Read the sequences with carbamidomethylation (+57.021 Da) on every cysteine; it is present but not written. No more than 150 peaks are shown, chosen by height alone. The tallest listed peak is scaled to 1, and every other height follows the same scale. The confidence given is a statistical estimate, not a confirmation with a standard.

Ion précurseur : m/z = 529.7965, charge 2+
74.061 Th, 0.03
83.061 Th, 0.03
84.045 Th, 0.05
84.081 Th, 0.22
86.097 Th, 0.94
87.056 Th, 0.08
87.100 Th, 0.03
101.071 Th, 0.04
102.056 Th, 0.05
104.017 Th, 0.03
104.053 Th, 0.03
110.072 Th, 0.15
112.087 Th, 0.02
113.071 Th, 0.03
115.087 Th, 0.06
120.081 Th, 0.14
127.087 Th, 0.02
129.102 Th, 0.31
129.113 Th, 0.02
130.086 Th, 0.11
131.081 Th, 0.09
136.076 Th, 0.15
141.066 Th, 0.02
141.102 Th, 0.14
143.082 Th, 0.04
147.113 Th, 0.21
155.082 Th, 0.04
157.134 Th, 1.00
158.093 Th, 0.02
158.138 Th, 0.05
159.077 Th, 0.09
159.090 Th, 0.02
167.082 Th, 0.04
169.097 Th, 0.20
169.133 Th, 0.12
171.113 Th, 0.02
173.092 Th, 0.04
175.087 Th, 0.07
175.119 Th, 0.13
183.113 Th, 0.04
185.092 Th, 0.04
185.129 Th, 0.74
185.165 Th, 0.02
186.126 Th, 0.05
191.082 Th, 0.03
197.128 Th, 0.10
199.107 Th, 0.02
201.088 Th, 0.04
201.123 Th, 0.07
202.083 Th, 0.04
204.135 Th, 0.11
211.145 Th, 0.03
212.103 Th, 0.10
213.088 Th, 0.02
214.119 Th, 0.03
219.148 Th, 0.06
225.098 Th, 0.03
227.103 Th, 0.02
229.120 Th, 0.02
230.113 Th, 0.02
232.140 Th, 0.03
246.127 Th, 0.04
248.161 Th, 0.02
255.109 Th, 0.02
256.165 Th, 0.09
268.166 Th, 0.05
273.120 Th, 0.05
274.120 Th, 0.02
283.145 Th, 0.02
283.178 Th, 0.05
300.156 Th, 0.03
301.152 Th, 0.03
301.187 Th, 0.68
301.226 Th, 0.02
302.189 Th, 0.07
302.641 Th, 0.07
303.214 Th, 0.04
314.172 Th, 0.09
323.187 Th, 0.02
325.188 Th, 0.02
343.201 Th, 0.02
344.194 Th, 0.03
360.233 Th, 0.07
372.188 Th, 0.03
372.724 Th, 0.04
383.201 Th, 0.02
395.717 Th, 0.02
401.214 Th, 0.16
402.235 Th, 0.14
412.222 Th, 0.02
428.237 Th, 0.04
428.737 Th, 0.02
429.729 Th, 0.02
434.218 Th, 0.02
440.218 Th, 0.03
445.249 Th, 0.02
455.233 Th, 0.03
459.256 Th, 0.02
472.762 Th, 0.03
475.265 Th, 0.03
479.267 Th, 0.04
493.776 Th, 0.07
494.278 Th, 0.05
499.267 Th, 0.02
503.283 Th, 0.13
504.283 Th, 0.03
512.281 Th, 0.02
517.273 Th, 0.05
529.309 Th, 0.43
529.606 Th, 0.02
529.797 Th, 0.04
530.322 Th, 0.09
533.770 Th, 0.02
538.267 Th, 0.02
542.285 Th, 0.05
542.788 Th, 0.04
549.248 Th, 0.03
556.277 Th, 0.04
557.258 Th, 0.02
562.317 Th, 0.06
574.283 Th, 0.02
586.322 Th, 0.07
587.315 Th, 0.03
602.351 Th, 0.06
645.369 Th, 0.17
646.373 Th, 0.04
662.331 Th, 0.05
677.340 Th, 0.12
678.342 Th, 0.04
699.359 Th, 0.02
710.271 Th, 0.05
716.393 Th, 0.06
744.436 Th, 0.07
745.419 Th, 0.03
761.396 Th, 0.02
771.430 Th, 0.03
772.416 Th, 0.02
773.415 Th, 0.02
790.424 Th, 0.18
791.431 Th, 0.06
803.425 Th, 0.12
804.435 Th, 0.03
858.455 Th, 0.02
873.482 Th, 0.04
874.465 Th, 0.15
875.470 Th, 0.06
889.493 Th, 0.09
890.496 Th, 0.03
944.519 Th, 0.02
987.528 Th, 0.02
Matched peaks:
* 74.06 = imm. T
* 84.08 = imm. K-NH3
* 86.10 = imm. L/I
* 87.06 = imm. N
* 87.10 = imm. L/I iso1
* 127.09 = int(PG-CO)
* 129.10 = y1-H2O
* 130.09 = y1-NH3
* 131.08 = int(AS-CO)
* 141.07 = int(AS-H2O)
* 147.11 = y1
* 155.08 = int(PG)
* 157.13 = a2
* 158.14 = a2 iso1
* 159.08 = int(AS)
* 171.11 = int(TP-CO)
* 183.11 = int(VT-H2O)
* 185.13 = b2
* 199.11 = int(TP)
* 201.12 = int(VT)
* 202.08 = int(SN)
* 204.14 = y2
* 214.12 = int(NV)
* 255.11 = int(ASN-H2O)
* 256.17 = b3
* 273.12 = int(ASN)
* 274.12 = int(ASN) iso1
* 283.18 = y3-H2O
* 300.16 = int(TTP)
* 301.15 = int(SNV)
* 301.19 = y3
* 302.19 = y3 iso1
* 325.19 = b4-H2O
* 343.20 = b4
* 372.19 = int(ASNV)
* 402.24 = y4
* 440.22 = b5-NH3
* 503.28 = y5
* 504.28 = y5 iso1
* 529.80 = prec 2+
* 602.35 = y6
* 716.39 = y7
* 803.43 = y8
* 804.44 = y8 iso1
* 874.47 = y9
* 875.47 = y9 iso1
Match: ALASNVTTPGK
Estimated confidence: 0.99
Modifications: none
Calculated mass: 1057.5768 Da
Share of listed intensity explained: 53%
Backbone bonds with an ion: 9 of 10
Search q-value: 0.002
From protein: Galectin carbohydrate recognition domain (EmuJ_000226500, A0A087W1R9)
Residues: 248-258
Taxon: Echinococcus multilocularis
Residues whose order the peaks leave open: A1-L2

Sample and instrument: Sampled organism(s): Echinococcus multilocularis. Experimental condition: material: metacestode vesicle tissue; method: nanoLC C18, Q Exactive, data-dependent label-free. The peptides result from digestion with trypsin. Method used for fragmentation: HCD.